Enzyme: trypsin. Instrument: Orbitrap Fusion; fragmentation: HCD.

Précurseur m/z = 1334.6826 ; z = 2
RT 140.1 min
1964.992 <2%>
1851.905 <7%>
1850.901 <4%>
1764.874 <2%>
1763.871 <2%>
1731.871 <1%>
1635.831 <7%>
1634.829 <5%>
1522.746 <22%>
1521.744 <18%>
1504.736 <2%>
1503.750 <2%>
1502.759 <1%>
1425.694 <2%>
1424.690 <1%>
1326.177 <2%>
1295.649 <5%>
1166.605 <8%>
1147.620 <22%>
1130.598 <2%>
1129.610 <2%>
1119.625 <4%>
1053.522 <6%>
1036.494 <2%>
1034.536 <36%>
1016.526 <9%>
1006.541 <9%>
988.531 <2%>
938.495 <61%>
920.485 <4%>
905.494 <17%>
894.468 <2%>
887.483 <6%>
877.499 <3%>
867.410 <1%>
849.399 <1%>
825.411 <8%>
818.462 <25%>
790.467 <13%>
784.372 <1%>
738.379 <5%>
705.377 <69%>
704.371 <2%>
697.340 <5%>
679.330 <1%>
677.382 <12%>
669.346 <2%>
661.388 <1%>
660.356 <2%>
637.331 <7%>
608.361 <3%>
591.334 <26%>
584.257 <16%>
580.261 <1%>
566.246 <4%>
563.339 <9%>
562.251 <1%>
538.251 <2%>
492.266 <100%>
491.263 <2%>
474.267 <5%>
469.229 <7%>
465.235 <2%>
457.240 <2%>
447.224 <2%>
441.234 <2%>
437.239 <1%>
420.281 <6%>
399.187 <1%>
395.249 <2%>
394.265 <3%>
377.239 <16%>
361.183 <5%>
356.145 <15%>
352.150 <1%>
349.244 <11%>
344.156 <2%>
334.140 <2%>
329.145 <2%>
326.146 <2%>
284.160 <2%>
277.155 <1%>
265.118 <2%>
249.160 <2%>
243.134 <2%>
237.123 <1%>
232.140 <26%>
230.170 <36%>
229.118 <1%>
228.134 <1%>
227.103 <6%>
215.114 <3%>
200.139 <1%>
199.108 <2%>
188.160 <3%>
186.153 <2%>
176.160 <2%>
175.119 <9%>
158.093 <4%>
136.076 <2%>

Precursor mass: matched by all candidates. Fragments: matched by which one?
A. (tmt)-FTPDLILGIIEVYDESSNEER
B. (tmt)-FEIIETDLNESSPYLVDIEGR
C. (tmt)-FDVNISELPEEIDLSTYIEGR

C, which is (tmt)-FDVNISELPEEIDLSTYIEGR.

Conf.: confident
Annotation:
mz,ion
136.08,imm(Y)
158.09,y1-NH3
175.12,y1
199.11,internal PE-CO
200.14,internal NI-CO
215.11,y2-NH3
227.10,internal PE
228.13,internal NI
229.12,internal ID
230.17,whole tag
232.14,y2
237.12,internal TY-CO
243.13,internal EL
249.16,internal YI-CO
265.12,internal TY
277.16,internal YI
329.15,internal DVN
334.14,internal STY-H2O
344.16,y3-NH3
349.24,a1
352.15,internal STY
356.15,internal PEE
361.18,y3
377.24,b1
457.24,y4-NH3
465.24,internal LSTY
469.23,internal ELPE
474.27,y4
492.27,b2
563.34,a3
584.26,internal PEEID
591.33,b3
637.33,y5
677.38,a4
697.34,internal PEEIDL
705.38,b4
738.38,y6
790.47,a5
818.46,b5
825.41,y7
877.50,a6
887.48,b6-H2O
905.49,b6
920.49,y8-H2O
938.50,y8
1006.54,a7
1016.53,b7-H2O
1034.54,b7
1036.49,y9-NH3
1053.52,y9
1119.63,a8
1129.61,b8-H2O
1130.60,b8-NH3
1147.62,b8
1166.61,y10
1295.65,y11
1326.18,precursor-NH3 2+
1424.69,y12
1425.69,y12 iso1
1502.76,b11
1521.74,y13
1522.75,y13 iso1
1634.83,y14
1635.83,y14 iso1
1763.87,y15
1764.87,y15 iso1
1850.90,y16
1851.91,y16 iso1